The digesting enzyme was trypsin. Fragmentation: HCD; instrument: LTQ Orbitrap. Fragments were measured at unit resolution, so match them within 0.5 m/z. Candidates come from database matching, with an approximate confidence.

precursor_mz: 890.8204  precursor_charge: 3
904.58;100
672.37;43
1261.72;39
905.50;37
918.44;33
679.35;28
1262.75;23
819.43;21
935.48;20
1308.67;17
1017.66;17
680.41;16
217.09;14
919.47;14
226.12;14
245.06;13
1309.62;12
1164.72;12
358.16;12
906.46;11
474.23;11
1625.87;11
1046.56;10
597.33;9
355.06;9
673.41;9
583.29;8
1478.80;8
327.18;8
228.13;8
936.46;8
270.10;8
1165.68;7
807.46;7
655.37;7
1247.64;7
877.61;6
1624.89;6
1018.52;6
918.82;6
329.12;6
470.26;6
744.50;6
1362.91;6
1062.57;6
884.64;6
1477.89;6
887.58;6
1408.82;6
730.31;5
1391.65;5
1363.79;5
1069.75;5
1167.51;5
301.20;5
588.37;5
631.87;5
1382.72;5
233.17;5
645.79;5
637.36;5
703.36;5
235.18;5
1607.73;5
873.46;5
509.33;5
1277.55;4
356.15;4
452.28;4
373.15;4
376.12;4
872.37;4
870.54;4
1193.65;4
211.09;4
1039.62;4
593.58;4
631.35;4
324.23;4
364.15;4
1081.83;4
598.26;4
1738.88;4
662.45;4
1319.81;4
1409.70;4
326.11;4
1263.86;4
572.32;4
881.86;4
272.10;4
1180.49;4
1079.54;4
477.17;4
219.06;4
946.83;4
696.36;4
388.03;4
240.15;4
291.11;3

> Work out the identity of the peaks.
235.18 is y3++ | 679.35 is y5 | 807.46 is y6 | 904.58 is y7 | 1017.66 is y8 | 509.33 is y8++ | 1164.72 is y9 | 1261.72 is y10 | 631.35 is y10++ | 1362.91 is y11 | 1477.89 is y12 | 1624.89 is y13 | 470.26 is b4 | 672.37 is b6 | 819.43 is b7 | 918.44 is b8 | 1046.56 is b9 | 1193.65 is b10 | 597.33 is b10++ | 1308.67 is b11 | 324.23 is b3-NH3 | 1478.80 is a13 | 1625.87 is a14 | 673.41 is b6 M+1 | 680.41 is y5 M+1 | 905.50 is y7 M+1 | 1018.52 is y8 M+1 | 1262.75 is y10 M+1 | 1309.62 is b11 M+1 | 1363.79 is y11 M+1

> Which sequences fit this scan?
* LRAESDFVKFDTPFLPKPLFFR	high

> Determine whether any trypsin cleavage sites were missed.
The sequence shows 2: after R2 and K9.

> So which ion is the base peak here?
The signal at m/z 904.58 is annotated y7: the last 7 residues (PKPLFFR), charge 1+.

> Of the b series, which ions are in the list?
b4, b6, b7, b8, b9, b10 and b11.